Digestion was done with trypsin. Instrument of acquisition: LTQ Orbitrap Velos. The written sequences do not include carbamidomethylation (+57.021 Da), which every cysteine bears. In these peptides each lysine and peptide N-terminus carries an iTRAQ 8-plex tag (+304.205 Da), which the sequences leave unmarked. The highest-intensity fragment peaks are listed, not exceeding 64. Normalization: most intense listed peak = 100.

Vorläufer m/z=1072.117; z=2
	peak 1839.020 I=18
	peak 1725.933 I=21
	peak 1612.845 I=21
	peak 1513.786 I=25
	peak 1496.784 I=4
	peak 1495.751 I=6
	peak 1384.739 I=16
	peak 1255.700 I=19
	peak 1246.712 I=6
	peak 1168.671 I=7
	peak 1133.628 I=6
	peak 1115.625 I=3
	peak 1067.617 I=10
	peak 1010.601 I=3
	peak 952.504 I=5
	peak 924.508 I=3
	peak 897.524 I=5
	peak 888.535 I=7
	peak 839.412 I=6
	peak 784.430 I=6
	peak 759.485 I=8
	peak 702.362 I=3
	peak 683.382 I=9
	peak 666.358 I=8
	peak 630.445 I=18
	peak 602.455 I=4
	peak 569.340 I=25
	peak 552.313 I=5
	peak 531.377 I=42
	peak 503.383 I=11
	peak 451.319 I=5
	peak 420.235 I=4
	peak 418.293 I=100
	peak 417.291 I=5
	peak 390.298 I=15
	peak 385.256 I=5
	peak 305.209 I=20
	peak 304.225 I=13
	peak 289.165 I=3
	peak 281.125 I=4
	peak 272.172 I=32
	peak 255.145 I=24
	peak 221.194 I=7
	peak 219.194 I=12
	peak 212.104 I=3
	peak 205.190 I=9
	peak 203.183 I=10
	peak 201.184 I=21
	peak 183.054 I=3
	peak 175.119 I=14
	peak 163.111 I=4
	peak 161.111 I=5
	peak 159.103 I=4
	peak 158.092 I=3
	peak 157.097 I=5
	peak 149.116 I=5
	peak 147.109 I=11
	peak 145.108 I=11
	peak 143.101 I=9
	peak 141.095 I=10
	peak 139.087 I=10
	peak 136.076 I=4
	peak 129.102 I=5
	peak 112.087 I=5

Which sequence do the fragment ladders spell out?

Converting the precursor at m/z 1072.117 (2+) to neutral mass gives 2142.219 Da.

Beginning at water plus a proton (19.018), read the y ions from the C-terminus:
y1 175.119: +156.101 = R
y2 272.172: +97.053 = P
y3 385.256: +113.084 = L/I
y5 569.340: +184.084 = a gap that could be P + S
y6 683.382: +114.042 = N
y7 784.430: +101.048 = T
y8 897.524: +113.094 = L/I
y9 1010.601: +113.077 = L/I
y10 1067.617: +57.016 = G
y11 1168.671: +101.054 = T
y12 1255.700: +87.029 = S
y13 1384.739: +129.039 = E
y14 1513.786: +129.047 = E
y15 1612.845: +99.059 = V
y16 1725.933: +113.088 = L/I
Whole peptide (MH+) minus the last y ion: 417.29 = L/I with the terminal +304.21

Reading from the N-terminal end, the b series starts at a proton (1.007):
b1 418.293: +417.286 = L/I with the terminal +304.21
b2 531.377: +113.084 = L/I
b3 630.445: +99.068 = V
b4 759.485: +129.040 = E
b5 888.535: +129.050 = E
b 1133.628: +245.093 = a gap that could be M + N
b 1246.712: +113.084 = L/I

What the steps support is LLVEESTGLLTN<184.084>LPR; they leave the rest open. Read L as L or I.

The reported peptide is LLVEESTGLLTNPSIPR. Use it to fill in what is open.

- PS: calculated 184.085, observed 184.084
The whole peptide comes to 2142.220 Da, against 2142.219 measured.

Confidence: 99%
Peaks accounted for: Imm-R-NH3 112.087 | y1-NH3 158.092 | y1 175.119 | internal NP 212.104 | y2-NH3 255.145 | y2 272.172 | y3 385.256 | a1 390.298 | b1 418.293 | a2 503.383 | b2 531.377 | y5-NH3 552.313 | y5 569.340 | a3 602.455 | b3 630.445 | y6-NH3 666.358 | y6 683.382 | b4 759.485 | y7 784.430 | b5 888.535 | y8 897.524 | y9 1010.601 | y10 1067.617 | b8-H2O 1115.625 | b8 1133.628 | y11 1168.671 | b9 1246.712 | y12 1255.700 | y13 1384.739 | y14-H2O 1495.751 | y14 1513.786 | y15 1612.845 | y16 1725.933